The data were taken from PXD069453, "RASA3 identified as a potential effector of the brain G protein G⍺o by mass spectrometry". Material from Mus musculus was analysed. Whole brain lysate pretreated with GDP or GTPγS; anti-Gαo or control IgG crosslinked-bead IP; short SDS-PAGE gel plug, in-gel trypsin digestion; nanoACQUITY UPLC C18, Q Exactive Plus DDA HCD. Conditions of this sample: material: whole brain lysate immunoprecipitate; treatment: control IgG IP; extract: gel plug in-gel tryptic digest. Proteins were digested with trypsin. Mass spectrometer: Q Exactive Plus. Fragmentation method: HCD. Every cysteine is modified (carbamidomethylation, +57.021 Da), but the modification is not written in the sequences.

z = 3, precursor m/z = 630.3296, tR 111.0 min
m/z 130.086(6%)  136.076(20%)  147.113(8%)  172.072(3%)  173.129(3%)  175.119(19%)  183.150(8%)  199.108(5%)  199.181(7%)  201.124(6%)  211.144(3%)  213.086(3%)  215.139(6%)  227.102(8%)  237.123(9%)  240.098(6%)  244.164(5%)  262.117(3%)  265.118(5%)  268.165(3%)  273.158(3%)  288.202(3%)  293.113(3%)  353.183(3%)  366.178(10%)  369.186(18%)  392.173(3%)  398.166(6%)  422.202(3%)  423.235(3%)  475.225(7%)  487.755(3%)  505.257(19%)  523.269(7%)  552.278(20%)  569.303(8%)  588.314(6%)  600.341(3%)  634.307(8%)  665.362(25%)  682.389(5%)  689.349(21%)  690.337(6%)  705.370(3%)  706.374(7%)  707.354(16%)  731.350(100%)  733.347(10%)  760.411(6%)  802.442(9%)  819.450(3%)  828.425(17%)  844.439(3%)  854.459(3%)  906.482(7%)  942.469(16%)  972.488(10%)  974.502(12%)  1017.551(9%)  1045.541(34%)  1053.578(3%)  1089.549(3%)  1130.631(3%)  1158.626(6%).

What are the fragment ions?
175.119: y1 +R
392.173: y3 +GC
505.257: y4 +L
634.307: y5 +E
731.350: y6 +P
366.178: y6²⁺
844.439: y7 +I
972.488: y9 +GA
369.186: b3 +RPD
523.269: b5 +PG
707.354: b7 +PS
974.502: b10 +PLG
487.755: b10²⁺
1045.541: b11 +A
1158.626: b12 +I
689.349: b7-H2O
1017.551: a11
1130.631: a12
183.150: internal PL-CO
199.108: internal PE-CO
211.144: internal PL
213.086: internal PD
227.102: internal PE
268.165: internal PLG

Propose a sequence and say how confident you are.
RPDPGPSPLGAIPELGCR (99%)

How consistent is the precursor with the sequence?
m/z calculated: 630.3281. Resulting error: +2.4 ppm.

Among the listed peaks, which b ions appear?
b3, b5, b7, b10, b11 and b12.